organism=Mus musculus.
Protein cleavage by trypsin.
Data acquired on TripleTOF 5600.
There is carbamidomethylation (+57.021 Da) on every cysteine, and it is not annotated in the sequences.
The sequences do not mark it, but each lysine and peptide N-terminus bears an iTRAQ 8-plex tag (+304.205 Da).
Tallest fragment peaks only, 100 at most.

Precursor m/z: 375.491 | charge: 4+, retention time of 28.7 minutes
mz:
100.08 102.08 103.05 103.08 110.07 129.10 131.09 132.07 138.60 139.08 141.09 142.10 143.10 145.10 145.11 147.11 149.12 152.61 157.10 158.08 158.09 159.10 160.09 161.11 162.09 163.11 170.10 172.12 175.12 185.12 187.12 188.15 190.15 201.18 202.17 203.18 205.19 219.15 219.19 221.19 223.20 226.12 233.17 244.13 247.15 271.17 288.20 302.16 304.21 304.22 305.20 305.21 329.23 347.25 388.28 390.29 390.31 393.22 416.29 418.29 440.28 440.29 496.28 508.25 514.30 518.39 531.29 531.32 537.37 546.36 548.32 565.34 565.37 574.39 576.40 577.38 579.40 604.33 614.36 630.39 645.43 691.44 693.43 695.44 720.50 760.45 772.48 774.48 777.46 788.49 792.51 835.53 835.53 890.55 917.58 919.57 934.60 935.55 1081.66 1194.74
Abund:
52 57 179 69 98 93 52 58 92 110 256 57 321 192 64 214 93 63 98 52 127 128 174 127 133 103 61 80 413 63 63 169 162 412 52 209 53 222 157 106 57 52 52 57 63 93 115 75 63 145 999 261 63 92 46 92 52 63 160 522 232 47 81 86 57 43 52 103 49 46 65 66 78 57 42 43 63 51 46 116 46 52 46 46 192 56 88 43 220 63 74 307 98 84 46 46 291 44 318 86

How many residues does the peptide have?
It contains 7 residues.

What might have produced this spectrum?
- LFVDKIR	99%

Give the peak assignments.
175.12 (y(1)) | 271.17 (y(2)-NH3) | 288.20 (y(2)) | 418.29 (b(1)) | 537.37 (a(2)) | 565.37 (b(2)) | 720.50 (y(3)) | 835.53 (y(4)) | 917.58 (y(5)-NH3) | 934.60 (y(5)) | 1081.66 (y(6)) | 1194.74 (b(5)-NH3)